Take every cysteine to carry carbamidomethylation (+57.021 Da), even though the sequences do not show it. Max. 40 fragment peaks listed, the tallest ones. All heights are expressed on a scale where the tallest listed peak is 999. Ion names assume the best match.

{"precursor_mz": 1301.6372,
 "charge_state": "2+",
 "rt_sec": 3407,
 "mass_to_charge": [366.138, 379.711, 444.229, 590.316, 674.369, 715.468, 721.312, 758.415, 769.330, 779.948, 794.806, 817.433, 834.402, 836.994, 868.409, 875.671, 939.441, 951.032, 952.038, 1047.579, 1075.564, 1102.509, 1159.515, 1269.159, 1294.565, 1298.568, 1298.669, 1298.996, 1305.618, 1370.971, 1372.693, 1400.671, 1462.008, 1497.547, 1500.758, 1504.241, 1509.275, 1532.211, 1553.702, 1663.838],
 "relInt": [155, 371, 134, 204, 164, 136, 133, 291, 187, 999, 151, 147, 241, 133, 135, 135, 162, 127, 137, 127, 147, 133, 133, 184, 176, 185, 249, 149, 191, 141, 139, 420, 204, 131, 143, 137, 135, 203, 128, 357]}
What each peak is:
ion	m/z
b7	769.33
b8	868.41
b9	939.44
b10	1102.51
b11	1159.52
y14	1372.69
b14	1400.67
y16	1500.76
y17	1663.84
Interpretation: (+42.01)-SINPDEAVAYGAAVQGAILSGEGNEK (30%)
Observed mass: 2601.260 Da

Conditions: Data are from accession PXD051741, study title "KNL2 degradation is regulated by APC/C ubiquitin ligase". The specimen is from Arabidopsis thaliana. Sample conditions: extract: IgG bead affinity purification, in-gel tryptic digest. The peptides come from proteins digested with trypsin. Spectra were acquired on maXis.